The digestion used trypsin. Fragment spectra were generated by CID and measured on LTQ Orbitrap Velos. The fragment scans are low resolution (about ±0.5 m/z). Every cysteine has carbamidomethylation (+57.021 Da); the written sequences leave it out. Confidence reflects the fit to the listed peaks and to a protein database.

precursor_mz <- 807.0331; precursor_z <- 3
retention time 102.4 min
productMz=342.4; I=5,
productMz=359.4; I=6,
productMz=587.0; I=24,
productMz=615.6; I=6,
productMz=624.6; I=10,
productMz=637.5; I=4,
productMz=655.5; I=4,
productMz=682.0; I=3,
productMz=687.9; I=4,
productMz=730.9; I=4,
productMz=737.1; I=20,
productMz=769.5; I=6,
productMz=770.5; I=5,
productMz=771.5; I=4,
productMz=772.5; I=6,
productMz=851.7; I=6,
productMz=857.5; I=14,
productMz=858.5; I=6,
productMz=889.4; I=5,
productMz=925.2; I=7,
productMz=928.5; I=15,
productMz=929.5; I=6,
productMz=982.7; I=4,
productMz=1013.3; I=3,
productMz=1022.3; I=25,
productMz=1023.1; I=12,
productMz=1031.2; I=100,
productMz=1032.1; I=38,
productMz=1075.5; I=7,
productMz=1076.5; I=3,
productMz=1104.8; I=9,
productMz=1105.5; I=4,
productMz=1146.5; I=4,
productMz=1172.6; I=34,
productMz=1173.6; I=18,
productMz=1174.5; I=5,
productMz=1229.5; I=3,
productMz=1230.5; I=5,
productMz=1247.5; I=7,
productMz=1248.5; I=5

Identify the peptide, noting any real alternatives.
{"NPFPDFAGGENTPFASDEEHIK": "99%"}

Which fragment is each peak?
359.4 (b3+) | 587.0 (y10++) | 624.6 (b12++) | 655.5 (y5+) | 687.9 (y19+++) | 737.1 (y20+++ or b14-H2O++) | 851.7 (y16++) | 857.5 (y7+) | 858.5 (y7+ isotope) | 925.2 (y17++) | 928.5 (y8+) | 929.5 (y8+ isotope) | 982.7 (y18++) | 1022.3 (y19-H2O++) | 1031.2 (y19++) | 1075.5 (y9+) | 1076.5 (y9+ isotope) | 1104.8 (y20++) | 1146.5 (b11+) | 1172.6 (y10+) | 1173.6 (y10+ isotope) | 1229.5 (b12-H2O+) | 1230.5 (b12-NH3+) | 1247.5 (b12+) | 1248.5 (b12+ isotope)

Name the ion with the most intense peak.
m/z 1031.2 is labelled y19++, which refers to the last 19 residues (PDFAGGENTPFASDEEHIK), charge 2+.